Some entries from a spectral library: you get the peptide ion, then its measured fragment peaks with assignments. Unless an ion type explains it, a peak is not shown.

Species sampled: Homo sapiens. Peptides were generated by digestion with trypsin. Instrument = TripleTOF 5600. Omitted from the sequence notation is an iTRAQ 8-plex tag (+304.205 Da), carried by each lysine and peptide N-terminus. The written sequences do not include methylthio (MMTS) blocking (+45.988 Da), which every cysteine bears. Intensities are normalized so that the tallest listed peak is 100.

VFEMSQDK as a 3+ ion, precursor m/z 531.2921
[
[104.053, 23] "imm M"
[305.210, 90] "whole tag"
[404.279, 100] "b1"
[451.313, 62] "y1"
[523.351, 14] "a2"
[551.346, 35] "b2"
[566.347, 37] "y2"
[680.387, 59] "b3"
[811.425, 17] "b4"
]
Estimated probability: 0.99

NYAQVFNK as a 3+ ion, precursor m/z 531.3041
[
[101.071, 16] "imm Q"
[136.077, 49] "imm Y"
[305.212, 76] "whole tag"
[419.252, 95] "b1"
[451.321, 100] "y1"
[554.325, 33] "a2"
[565.356, 58] "y2"
[582.322, 83] "b2"
[653.359, 54] "b3"
[712.434, 24] "y3"
[781.402, 58] "b4"
[880.482, 12] "b5"
]
Estimated probability: 0.99

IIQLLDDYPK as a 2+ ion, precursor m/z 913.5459
[
[242.151, 4] "internal IQ"
[390.301, 12] "a1"
[418.297, 53] "b1"
[451.314, 16] "y1"
[531.379, 24] "b2"
[548.372, 36] "y2"
[659.439, 19] "b3"
[711.427, 25] "y3"
[772.526, 13] "b4"
[826.460, 10] "y4"
[885.610, 6] "b5"
[1115.644, 14] "b7"
[1167.661, 4] "y7"
[1278.727, 10] "b8"
[1408.781, 4] "y9"
[1826.078, 100] "precursor"
]
Estimated probability: 0.99

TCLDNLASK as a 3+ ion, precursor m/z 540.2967
[
[406.263, 35] "b1"
[451.319, 86] "y1"
[538.349, 100] "y2"
[555.255, 55] "b2"
[609.388, 58] "y3"
[640.340, 12] "a3"
[783.372, 53] "b4"
[897.405, 92] "b5"
]
Estimated probability: 0.99